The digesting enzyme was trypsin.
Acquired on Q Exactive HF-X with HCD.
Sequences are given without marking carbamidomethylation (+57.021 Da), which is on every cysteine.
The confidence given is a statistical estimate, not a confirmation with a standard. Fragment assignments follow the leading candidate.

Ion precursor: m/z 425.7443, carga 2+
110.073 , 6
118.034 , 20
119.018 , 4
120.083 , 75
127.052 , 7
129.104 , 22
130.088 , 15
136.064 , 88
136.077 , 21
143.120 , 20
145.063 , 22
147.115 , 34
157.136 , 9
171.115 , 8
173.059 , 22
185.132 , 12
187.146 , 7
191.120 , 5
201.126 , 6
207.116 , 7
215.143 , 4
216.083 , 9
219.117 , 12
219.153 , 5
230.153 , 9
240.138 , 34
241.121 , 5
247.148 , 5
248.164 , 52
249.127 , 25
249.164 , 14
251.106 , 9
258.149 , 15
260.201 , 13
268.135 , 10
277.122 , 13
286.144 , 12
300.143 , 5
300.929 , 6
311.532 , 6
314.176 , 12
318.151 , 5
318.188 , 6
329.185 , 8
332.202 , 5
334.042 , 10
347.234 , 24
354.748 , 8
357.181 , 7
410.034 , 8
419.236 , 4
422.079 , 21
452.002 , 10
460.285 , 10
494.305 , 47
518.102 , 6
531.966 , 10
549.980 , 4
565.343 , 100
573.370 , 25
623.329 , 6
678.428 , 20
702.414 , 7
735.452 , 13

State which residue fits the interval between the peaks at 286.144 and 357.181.
A difference of 71.037 is observed; it matches alanine (A), residue mass 71.037.

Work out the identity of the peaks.
y1 at 147.115, y2 at 248.164, y3 at 347.234, y4 at 494.305, y5 at 565.343, y6 at 678.428, y7 at 735.452, b2 at 173.059, b3 at 286.144, b4 at 357.181, y1-H2O at 129.104, y1-NH3 at 130.088, y2-H2O at 230.153, b3-H2O at 268.135, a2 at 145.063, a3 at 258.149, a4 at 329.185, int. GL-CO at 143.120, int. LA-CO at 157.136, int. GL at 171.115, int. LA at 185.132, int. AF-CO at 191.120, int. VT at 201.126, int. AF at 219.117, int. FV-CO at 219.153, int. FV at 247.148, int. AFV at 318.188, int. LAF at 332.202, int. AFVT at 419.236, immonium F at 120.083

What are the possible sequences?
N[+0.9840]GLAFVTK
Assignment confidence: 0.99

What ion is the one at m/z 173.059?
m/z 173.059 is due to b2, that is, the first 2 residues (NG), charge 1+.

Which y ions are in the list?
y1, y2, y3, y4, y5, y6 and y7.

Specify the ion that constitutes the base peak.
The ion y5 gives the peak at m/z 565.343; it corresponds to the last 5 residues (AFVTK), charge 1+.